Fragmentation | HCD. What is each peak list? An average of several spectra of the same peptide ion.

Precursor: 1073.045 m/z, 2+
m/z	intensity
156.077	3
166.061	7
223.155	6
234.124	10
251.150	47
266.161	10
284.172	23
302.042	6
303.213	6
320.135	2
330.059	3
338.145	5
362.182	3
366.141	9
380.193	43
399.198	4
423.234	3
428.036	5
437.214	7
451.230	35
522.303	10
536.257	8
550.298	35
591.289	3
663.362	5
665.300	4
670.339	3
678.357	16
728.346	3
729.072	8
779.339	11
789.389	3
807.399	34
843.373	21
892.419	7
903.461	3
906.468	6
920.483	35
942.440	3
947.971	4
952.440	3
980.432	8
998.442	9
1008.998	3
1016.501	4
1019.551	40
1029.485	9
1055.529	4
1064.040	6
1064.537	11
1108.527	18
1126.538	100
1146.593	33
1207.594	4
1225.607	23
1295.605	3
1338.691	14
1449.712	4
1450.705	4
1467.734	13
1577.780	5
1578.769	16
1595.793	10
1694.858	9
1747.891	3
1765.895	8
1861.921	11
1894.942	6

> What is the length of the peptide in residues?
18 residues.

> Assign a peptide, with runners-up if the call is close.
LHEAVQEIVPHLNEHDHK (99%)

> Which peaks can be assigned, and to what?
y2 at 284.172, y3 at 399.198, y4 at 536.257, y5 at 665.300, y6 at 779.339, y7 at 892.419, y8 at 1029.485, y9 at 1126.538, y10 at 1225.607, y11 at 1338.691, y12 at 1467.734, y13 at 1595.793, y14 at 1694.858, y15 at 1765.895, y16 at 1894.942, y16++ at 947.971, y17++ at 1016.501, b2 at 251.150, b3 at 380.193, b4 at 451.230, b5 at 550.298, b6 at 678.357, b7 at 807.399, b8 at 920.483, b9 at 1019.551, b16 at 1861.921, y2-H2O at 266.161, y9-H2O at 1108.527, y10-H2O at 1207.594, y12-H2O at 1449.712, y12-NH3 at 1450.705, y13-H2O at 1577.780, y13-NH3 at 1578.769, y15-H2O at 1747.891, b3-H2O at 362.182, b7-H2O at 789.389, b8-NH3 at 903.461, a2 at 223.155, a4 at 423.234, a5 at 522.303, prec-H2O++ at 1064.040, prec-NH3++ at 1064.537, internal HEA-H2O at 320.135, internal HEA at 338.145, internal HEAV at 437.214, internal PHLNE at 591.289, internal PHLNEH at 728.346